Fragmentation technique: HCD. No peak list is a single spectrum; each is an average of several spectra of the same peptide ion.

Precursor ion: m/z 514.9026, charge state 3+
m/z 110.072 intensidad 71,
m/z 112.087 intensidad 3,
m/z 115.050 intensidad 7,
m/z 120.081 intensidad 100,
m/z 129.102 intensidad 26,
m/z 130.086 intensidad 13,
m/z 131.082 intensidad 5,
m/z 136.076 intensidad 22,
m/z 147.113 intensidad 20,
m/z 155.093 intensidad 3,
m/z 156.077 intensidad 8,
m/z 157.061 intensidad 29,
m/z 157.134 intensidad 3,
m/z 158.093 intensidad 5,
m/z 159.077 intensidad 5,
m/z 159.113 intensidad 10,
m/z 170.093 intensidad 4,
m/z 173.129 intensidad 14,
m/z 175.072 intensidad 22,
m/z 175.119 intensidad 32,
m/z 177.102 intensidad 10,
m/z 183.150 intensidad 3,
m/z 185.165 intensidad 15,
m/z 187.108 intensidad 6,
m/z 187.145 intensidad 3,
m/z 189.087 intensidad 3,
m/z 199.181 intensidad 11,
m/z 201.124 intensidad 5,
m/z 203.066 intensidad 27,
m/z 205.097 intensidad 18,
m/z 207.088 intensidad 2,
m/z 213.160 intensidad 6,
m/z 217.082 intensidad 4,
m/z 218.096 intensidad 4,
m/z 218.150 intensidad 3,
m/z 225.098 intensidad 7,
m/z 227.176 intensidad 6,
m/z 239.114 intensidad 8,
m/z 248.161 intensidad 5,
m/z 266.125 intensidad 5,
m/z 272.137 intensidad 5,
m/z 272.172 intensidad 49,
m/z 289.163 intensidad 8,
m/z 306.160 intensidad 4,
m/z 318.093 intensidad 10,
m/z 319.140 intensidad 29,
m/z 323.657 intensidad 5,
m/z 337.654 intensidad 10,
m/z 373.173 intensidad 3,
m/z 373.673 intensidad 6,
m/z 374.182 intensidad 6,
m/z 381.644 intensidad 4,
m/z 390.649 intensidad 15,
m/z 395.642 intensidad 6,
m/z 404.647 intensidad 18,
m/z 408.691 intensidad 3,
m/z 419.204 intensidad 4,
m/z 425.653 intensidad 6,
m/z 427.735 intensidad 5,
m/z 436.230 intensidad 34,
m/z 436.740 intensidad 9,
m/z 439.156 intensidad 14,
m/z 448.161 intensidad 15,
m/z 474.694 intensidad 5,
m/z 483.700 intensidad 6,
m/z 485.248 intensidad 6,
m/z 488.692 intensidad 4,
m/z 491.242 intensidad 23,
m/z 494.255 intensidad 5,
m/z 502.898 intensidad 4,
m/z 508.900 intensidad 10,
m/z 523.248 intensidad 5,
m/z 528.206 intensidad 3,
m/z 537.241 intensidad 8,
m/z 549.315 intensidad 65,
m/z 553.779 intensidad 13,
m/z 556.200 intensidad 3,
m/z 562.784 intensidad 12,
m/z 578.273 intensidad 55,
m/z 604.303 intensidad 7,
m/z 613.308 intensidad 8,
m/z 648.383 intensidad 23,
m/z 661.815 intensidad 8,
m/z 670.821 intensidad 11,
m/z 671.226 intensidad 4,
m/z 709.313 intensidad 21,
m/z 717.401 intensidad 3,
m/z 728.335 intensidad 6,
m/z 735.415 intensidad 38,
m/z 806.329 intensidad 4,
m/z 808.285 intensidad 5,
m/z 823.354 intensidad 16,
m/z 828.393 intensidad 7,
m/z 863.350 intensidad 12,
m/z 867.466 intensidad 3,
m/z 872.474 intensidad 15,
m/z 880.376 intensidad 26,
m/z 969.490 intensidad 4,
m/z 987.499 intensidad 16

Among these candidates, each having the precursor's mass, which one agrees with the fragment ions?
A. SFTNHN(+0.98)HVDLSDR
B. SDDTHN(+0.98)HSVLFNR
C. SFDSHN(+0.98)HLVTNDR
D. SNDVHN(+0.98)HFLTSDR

B, SDDTHN(+0.98)HSVLFNR. How many b and y ions match? 3 for A, 21 for B, 8 for C and 3 for D.

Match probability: 99%
Labelled peaks: {"110.072": "imm(H)", "112.087": "imm(R-NH3)", "120.081": "imm(F)", "158.093": "y1-NH3", "159.113": "int(SV-CO)", "175.072": "a2", "175.119": "y1", "185.165": "int(VL-CO)", "187.108": "int(SV)", "189.087": "int(DT-CO)", "203.066": "b2", "207.088": "int(HS-H2O)", "213.160": "int(VL)", "217.082": "int(DT)", "225.098": "int(HS)", "239.114": "int(TH)", "272.137": "y2-NH3", "289.163": "y2", "318.093": "b3", "395.642": "b7-H2O^2", "404.647": "b7^2", "419.204": "y3-NH3", "427.735": "y7-H2O^2", "436.230": "y3", "436.740": "y7^2", "439.156": "b8-H2O^2", "448.161": "b8^2", "485.248": "y8-H2O^2", "488.692": "b9-H2O^2", "494.255": "y8^2", "508.900": "prec-H2O^3", "528.206": "a5", "549.315": "y4", "553.779": "y9-H2O^2", "556.200": "b5", "562.784": "y9^2", "604.303": "y10-H2O^2", "613.308": "y10^2", "648.383": "y5", "661.815": "y11-H2O^2", "670.821": "y11^2", "671.226": "b6", "717.401": "y6-H2O", "728.335": "y12^2", "735.415": "y6", "808.285": "b7", "872.474": "y7", "969.490": "y8-H2O", "987.499": "y8"}